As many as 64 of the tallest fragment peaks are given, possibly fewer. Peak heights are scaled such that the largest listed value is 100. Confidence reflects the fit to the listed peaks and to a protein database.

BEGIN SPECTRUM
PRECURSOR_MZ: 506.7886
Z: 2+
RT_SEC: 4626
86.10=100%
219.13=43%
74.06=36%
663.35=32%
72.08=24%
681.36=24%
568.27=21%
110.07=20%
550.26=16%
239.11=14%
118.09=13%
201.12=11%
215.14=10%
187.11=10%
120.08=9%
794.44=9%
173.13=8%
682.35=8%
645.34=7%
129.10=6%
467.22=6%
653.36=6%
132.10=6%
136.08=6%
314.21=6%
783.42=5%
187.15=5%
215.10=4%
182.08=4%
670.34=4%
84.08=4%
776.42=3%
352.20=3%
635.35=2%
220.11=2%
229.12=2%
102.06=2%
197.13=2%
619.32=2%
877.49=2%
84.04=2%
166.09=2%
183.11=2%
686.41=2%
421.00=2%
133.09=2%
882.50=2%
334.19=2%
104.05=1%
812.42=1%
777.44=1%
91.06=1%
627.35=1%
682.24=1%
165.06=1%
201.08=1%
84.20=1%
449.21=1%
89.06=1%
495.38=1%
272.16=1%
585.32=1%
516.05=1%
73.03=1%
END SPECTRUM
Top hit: HTIDTILTV
Estimated probability: 99%
Mods: none | Chemical formula: C45H77N11O15 | Calculated mass: 1011.5601 Da | Explained intensity: 77% | Backbone bonds with an ion: 7 of 8 | Protein: Importin-8 (IPO8, O15397) | Residues: 613-621 | Organism: Homo sapiens | Order taken from the database: H1-T2
Explained peaks:
imm. V: 72.08
imm. T: 74.06
imm. L/I: 86.10
imm. H: 110.07
y(1): 118.09
internal TI-CO: 187.15
internal TI-H2O: 197.13
y(2)-H2O: 201.12
internal TI: 215.14
y(2): 219.13
internal ID: 229.12
b(2): 239.11
y(3)-H2O: 314.21
b(3)-H2O: 334.19
b(3): 352.20
b(4)-H2O: 449.21
b(4): 467.22
b(5)-H2O: 550.26
b(5): 568.27
a(6): 653.36
b(6)-H2O: 663.35
b(6): 681.36
b(7)-H2O: 776.42
b(7): 794.44

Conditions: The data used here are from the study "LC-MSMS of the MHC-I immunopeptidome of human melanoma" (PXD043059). The biological source of the sample is Homo sapiens. The sample: extract: MHC class I immunoprecipitated peptides. No protease was added before measurement. Which instrument? orbitrap.